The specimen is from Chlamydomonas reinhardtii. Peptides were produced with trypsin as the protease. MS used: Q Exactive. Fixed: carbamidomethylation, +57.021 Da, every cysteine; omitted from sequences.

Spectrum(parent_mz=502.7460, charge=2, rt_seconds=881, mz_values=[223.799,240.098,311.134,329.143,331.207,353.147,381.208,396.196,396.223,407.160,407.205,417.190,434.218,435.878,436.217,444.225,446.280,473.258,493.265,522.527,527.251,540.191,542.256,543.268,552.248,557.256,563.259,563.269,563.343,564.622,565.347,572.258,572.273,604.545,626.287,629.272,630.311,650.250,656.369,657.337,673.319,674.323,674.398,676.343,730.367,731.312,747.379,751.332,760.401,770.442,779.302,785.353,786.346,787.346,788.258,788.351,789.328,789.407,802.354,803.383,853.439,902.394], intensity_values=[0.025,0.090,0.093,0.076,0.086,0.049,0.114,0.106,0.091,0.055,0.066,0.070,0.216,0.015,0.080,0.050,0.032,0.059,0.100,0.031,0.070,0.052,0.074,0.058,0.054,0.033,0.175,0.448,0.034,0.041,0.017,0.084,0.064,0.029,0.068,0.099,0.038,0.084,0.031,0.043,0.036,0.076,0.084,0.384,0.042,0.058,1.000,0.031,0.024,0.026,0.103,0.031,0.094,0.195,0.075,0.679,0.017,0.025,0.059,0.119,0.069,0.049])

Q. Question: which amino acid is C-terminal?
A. Arginine, R.

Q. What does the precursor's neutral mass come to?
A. 1003.477 Da, from (m/z − 1.00728) × 2.

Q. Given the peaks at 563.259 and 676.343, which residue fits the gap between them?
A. The gap comes to 113.084. The residue that fits is leucine or isoleucine (L/I), residue mass 113.084.

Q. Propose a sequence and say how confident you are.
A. EQALECVR
Probability: 0.99

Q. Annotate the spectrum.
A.
- y3, 434.218
- y4, 563.259
- y5, 676.343
- y6, 747.379
- b3, 329.143
- y3-NH3, 417.190
- b2-H2O, 240.098
- b3-H2O, 311.134

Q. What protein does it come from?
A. Putative NADH:ubiquinone oxidoreductase 17.8 kDa subunit (CHLRE_12g555150v5, Q6V505), residues 74 to 81.

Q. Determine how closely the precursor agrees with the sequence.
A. The calculated m/z equals 502.7451; accordingly, the error equals +1.8 ppm.

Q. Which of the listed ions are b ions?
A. b3.